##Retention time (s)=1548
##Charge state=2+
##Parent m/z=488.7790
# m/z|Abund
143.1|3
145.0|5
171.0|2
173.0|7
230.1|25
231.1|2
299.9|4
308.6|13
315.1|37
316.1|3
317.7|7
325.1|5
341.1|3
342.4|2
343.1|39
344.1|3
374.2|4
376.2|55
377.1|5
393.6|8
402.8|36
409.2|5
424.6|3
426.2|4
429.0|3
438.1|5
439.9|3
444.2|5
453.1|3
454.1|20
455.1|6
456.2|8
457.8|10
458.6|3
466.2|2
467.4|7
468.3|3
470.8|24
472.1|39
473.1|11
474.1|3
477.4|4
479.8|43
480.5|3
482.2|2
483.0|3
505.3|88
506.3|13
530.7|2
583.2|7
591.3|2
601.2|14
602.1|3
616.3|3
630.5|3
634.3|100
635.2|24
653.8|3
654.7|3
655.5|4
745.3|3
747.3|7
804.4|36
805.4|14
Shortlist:
- TAGLEEK[TMT6plex] (confidence 0.99)
Error: -0.5 ppm
Cleavages seen: 5 of 6
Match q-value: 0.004
Protein match: Importin-5 (IPO5, O00410)
Location: 672-678
Species: Homo sapiens
Neutral mass: 975.543 Da
Residues the ladder does not order: T1-A2
What each peak is:
  145.0 a2+
  173.0 b2+
  230.1 b3+
  325.1 b4-H2O+
  343.1 b4+
  376.2 y1+
  377.1 y1+ iso1
  402.8 y5++
  444.2 a5+
  454.1 b5-H2O+
  455.1 b5-H2O+ iso1
  472.1 b5+
  473.1 b5+ iso1
  479.8 parent-H2O++
  505.3 y2+
  506.3 y2+ iso1
  583.2 b6-H2O+
  601.2 b6+
  602.1 b6+ iso1
  616.3 y3-H2O+
  634.3 y3+
  635.2 y3+ iso1
  747.3 y4+
  804.4 y5+
  805.4 y5+ iso1

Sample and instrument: Species of origin: Homo sapiens. Protease: trypsin. Setup: Orbitrap Fusion Lumos, CID. Fragment m/z values are accurate only to about 0.5.